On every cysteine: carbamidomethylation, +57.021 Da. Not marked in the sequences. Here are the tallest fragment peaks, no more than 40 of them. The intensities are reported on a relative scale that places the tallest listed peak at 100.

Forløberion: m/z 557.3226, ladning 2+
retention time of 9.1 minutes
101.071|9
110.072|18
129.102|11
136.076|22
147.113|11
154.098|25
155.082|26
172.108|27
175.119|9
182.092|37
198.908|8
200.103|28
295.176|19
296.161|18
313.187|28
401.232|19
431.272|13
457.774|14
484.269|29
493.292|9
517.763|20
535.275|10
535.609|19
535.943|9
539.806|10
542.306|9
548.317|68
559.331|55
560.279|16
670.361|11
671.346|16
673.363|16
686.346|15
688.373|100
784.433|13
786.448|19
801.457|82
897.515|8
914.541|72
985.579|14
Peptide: QALLEQQRK
Certainty: near certain
Formula: C47H84N16O15
Calculated monoisotopic mass: 1112.6302 Da
Precursor mass error: +0.4 ppm
Bond coverage: 7 of 8
Protein: Intersectin-1 (ITSN1, Q15811)
Residues: 370-378
Explained peaks: 688.37 -> y5, 801.46 -> y6, 914.54 -> y7, 548.32 -> prec-H2O 2+, 559.33 -> y4, 182.09 -> b2-H2O, 484.27 -> b8 2+, 313.19 -> b3, 200.10 -> b2, 172.11 -> a2, 295.18 -> b3-H2O, 401.23 -> y6 2+, 296.16 -> b3-NH3, 671.35 -> y5-NH3, 985.58 -> y8, 457.77 -> y7 2+, 431.27 -> y3, 784.43 -> y6-NH3, 670.36 -> y5-H2O, 147.11 -> y1, 129.10 -> y1-H2O, 101.07 -> a1, 542.31 -> y4-NH3, 493.29 -> y8 2+, 897.52 -> y7-NH3

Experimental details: This one is from Homo sapiens. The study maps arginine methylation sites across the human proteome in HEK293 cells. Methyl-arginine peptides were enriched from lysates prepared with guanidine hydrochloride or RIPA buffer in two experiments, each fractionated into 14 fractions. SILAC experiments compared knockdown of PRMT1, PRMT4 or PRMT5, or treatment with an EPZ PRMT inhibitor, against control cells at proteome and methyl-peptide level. The sample: strain: HEK293; material: cells; extract: total proteome; method: SILAC labelling; fraction: 10. The digesting enzyme was trypsin. Fragmentation = HCD.